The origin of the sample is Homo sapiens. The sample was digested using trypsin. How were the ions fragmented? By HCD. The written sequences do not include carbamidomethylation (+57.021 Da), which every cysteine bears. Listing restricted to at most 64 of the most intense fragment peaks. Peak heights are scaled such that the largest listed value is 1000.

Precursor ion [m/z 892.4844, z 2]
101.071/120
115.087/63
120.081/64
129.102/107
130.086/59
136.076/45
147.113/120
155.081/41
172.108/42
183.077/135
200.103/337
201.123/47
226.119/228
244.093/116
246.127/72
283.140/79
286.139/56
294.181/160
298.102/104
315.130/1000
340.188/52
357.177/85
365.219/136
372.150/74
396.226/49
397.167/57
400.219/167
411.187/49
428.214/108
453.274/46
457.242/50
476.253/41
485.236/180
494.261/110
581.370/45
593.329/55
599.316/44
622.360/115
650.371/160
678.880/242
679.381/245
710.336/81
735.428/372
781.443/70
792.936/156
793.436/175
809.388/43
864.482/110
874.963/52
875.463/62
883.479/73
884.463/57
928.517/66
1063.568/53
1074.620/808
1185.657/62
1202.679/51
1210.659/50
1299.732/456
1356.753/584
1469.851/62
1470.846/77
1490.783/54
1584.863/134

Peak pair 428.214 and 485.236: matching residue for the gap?
A residue mass of 57.021, that of glycine (G), matches the observed gap of 57.022.

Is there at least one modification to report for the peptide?
No, none to report.

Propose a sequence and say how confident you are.
#1 AQDLGPQPLELKEAFK (0.99)

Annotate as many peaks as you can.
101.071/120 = Imm-Q
115.087/63 = ?
120.081/64 = Imm-F
129.102/107 = y1-H2O
130.086/59 = y1-NH3
136.076/45 = ?
147.113/120 = y1
155.081/41 = int. GP
172.108/42 = a2
183.077/135 = b2-NH3
200.103/337 = b2
201.123/47 = ?
226.119/228 = int. PQ
244.093/116 = int. QD
246.127/72 = ?
283.140/79 = int. GPQ
286.139/56 = int. DLG
294.181/160 = y2
298.102/104 = b3-NH3
315.130/1000 = b3
340.188/52 = int. PLE
357.177/85 = int. QDL
365.219/136 = y3
372.150/74 = ?
396.226/49 = int. LGPQ
397.167/57 = ?
400.219/167 = a4
411.187/49 = b4-NH3
428.214/108 = b4
453.274/46 = int. PLEL
457.242/50 = a5
476.253/41 = y4-H2O
485.236/180 = b5
494.261/110 = y4
581.370/45 = ?
593.329/55 = y10-NH3++
599.316/44 = ?
622.360/115 = y5
650.371/160 = y11++
678.880/242 = y12++
679.381/245 = y12++ M+1
710.336/81 = ?
735.428/372 = ?
781.443/70 = ?
792.936/156 = y14++
793.436/175 = y14++ M+1
809.388/43 = ?
864.482/110 = y7
874.963/52 = ?
875.463/62 = ?
883.479/73 = p-H2O++
884.463/57 = ?
928.517/66 = ?
1063.568/53 = ?
1074.620/808 = y9
1185.657/62 = y10-NH3
1202.679/51 = y10
1210.659/50 = ?
1299.732/456 = y11
1356.753/584 = y12
1469.851/62 = ?
1470.846/77 = ?
1490.783/54 = b14
1584.863/134 = y14

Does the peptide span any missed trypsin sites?
The count is 1, after K12.

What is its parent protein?
Cathepsin W (CTSW, P56202), residues 28 to 43.

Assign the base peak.
m/z 315.130 is assigned as b3, that is, the first 3 residues (AQD), charge 1+.